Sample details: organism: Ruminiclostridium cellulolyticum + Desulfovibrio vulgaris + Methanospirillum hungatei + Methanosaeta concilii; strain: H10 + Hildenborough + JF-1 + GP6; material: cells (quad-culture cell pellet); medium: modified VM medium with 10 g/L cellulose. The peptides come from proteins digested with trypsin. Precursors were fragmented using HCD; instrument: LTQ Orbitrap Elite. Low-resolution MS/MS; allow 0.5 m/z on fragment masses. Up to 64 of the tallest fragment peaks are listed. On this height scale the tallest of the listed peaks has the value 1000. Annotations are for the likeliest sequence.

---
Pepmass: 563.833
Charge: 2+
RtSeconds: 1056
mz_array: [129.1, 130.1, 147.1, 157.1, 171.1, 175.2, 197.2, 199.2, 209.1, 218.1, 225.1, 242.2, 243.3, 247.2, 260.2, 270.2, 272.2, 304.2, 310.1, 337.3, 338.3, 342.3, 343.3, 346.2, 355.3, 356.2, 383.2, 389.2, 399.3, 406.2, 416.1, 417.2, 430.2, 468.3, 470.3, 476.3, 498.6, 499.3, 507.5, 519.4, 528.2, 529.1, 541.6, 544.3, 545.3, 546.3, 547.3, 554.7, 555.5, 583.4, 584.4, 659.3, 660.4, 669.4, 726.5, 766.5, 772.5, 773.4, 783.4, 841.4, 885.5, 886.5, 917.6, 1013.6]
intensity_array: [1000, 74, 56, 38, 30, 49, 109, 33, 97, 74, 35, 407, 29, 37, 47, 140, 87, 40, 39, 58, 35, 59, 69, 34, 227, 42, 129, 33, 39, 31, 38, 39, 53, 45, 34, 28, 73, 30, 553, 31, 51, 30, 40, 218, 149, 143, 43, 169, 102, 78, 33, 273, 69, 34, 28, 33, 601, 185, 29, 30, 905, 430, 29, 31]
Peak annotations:
y1 +R: 175.2
y2 +P: 272.2
y4 +GT: 430.2
y5 +N: 544.3
y6 +D: 659.3
y7 +I: 772.5
y8 +I: 885.5
y9 +K: 1013.6
y9++: 507.5
b2 +IK: 242.2
b3 +I: 355.3
b4 +I: 468.3
b5 +D: 583.4
y1-H2O: 157.1
b2-NH3: 225.1
b3-H2O: 337.3
precursor-H2O++: 554.7
b5 M+1: 584.4
y6 M+1: 660.4
y7 M+1: 773.4
y8 M+1: 886.5
Putative IDs:
* IKIIDNGTPR [firm, 99%]
Explained intensity: 58%
Cleavages seen: 8 of 9
Species: Ruminiclostridium cellulolyticum
Order taken from the database: G7-T8